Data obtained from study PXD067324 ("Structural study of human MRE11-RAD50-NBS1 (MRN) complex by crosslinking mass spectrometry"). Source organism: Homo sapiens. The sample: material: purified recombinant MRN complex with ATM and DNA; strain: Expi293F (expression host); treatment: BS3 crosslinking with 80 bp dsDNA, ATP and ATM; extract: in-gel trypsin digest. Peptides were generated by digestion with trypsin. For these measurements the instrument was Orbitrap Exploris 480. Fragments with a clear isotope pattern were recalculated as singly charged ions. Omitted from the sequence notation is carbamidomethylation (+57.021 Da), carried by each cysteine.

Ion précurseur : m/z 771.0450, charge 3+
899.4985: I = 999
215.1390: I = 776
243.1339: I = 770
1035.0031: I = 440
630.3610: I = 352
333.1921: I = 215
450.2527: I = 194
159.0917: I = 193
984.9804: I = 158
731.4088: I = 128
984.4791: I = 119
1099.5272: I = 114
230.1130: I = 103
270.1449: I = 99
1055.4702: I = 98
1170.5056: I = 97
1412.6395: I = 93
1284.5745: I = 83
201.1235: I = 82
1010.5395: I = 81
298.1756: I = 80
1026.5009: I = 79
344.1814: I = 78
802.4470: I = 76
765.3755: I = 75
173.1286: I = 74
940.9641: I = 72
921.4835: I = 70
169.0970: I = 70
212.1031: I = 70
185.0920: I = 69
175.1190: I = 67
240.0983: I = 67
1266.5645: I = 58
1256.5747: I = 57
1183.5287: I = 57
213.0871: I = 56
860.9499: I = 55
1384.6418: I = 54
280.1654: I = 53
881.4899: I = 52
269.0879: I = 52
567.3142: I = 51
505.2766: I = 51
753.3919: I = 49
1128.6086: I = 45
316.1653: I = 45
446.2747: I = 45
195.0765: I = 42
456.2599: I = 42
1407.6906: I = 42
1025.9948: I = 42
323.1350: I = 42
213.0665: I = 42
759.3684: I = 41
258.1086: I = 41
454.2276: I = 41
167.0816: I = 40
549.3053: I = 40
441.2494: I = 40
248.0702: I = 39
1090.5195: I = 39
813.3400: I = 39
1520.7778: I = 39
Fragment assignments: y2 (333.1921); y3 (446.2747); y5 (630.3610); y6 (731.4088); y7 (802.4470); y8 (899.4985); y8²⁺ (450.2527); y10 (1128.6086); y12 (1407.6906); y13 (1520.7778); y15²⁺ (860.9499); y16²⁺ (940.9641); y17²⁺ (984.4791); y18²⁺ (1035.0031); y19²⁺ (1099.5272); b2 (243.1339); b3 (344.1814); b9 (1055.4702); b10 (1183.5287); b11 (1284.5745); b12 (1412.6395); y2-NH3 (316.1653); y8-H2O (881.4899); y8-H2O²⁺ (441.2494); y9-NH3 (1010.5395); y9-H2O²⁺ (505.2766); y18-H2O²⁺ (1025.9948); y19-H2O²⁺ (1090.5195); b11-H2O (1266.5645); a2 (215.1390); a11 (1256.5747); a12 (1384.6418); precursor-NH3³⁺ (765.3755); int PS-H2O (167.0816); int PA (169.0970); int SL-CO (173.1286); int PS (185.0920); int SL (201.1235); int QT-H2O (212.1031); int QT (230.1130); int SC (248.0702); int PAT (270.1449); int PSL-H2O (280.1654); int PSL (298.1756); int PATPS (454.2276); int PATPSL (567.3142); W immonium (159.0917); y17²⁺ isotope (984.9804); y18-H2O²⁺ isotope (1026.5009)
Suggested sequence: IETSCSLLEQTQPATPSLWK + a sodium ion in place of a proton (+21.982 Da) (site open) - 90%
Protein match: Nibrin (NBN, O60934) | Precursor neutral mass: 2310.113 Da